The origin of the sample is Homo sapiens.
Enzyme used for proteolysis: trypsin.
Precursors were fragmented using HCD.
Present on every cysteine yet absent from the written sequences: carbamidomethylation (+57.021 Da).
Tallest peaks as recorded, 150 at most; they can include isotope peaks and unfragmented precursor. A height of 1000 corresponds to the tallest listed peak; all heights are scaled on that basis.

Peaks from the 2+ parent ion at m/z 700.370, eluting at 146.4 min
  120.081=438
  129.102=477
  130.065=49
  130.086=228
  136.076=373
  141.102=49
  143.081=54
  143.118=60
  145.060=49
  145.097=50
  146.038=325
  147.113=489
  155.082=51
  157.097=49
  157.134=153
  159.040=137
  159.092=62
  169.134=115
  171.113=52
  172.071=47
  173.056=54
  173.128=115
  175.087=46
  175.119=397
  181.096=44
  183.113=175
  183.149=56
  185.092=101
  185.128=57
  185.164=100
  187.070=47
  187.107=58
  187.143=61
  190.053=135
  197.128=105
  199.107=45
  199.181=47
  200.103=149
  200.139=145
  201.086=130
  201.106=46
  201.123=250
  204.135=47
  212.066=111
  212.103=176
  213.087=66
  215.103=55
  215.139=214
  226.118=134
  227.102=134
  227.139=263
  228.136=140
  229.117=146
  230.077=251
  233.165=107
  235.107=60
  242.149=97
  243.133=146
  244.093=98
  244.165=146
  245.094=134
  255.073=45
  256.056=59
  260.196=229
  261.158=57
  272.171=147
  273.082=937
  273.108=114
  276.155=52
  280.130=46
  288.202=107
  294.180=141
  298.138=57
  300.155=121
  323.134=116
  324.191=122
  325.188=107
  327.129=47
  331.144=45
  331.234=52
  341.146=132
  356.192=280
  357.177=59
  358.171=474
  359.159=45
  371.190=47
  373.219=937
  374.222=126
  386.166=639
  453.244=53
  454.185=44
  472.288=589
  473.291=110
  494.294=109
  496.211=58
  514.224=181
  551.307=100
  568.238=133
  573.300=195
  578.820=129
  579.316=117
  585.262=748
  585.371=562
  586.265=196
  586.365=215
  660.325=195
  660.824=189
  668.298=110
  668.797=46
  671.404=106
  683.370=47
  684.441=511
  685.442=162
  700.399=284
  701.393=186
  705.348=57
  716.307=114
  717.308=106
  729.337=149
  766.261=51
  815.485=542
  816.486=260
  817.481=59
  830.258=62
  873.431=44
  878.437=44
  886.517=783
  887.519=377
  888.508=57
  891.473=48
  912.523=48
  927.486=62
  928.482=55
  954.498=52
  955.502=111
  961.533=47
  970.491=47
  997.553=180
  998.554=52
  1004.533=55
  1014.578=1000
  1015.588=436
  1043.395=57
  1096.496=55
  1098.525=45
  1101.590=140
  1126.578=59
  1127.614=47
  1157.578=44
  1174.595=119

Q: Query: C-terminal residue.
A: It is arginine (R).

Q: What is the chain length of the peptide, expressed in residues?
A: The peptide has 12 residues.

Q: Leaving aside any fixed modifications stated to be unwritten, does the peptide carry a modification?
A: Yes. Mods: carbamylation on the N-terminus.

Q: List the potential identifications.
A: (carb)-DNIQAMVIVPTR
ID confidence: 0.99

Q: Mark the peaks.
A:
159.040  b1
169.134  int(VP-CO)
171.113  int(PT-CO)
175.119  y1
181.096  int(PT-H2O)
197.128  int(VP)
199.107  int(PT)
200.103  int(QA)
200.139  int(NI-CO)
201.106  int(QA) iso1
228.136  int(NI)
242.149  int(IQ)
255.073  b2-H2O
256.056  b2-NH3
273.082  b2
331.144  int(QAM)
356.192  y3-NH3
358.171  a3
373.219  y3
374.222  y3 iso1
386.166  b3
472.288  y4
473.291  y4 iso1
496.211  b4-H2O
514.224  b4
568.238  b5-NH3
585.262  b5
585.371  y5
586.265  b5 iso1
684.441  y6
685.442  y6 iso1
716.307  b6
717.308  b6 iso1
815.485  y7
816.486  y7 iso1
886.517  y8
887.519  y8 iso1
997.553  y9-NH3
998.554  y9-NH3 iso1
1014.578  y9
1015.588  y9 iso1

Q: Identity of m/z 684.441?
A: The signal at m/z 684.441 corresponds to y6, namely the last 6 residues (VIVPTR), charge 1+.

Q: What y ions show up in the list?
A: y1, y3, y4, y5, y6, y7, y8 and y9.

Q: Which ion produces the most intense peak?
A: m/z 1014.578 is labelled y9, which refers to the last 9 residues (QAMVIVPTR), charge 1+.

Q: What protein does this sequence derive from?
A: Probable ATP-dependent RNA helicase DDX6 (DDX6, P26196), residues 163 to 174.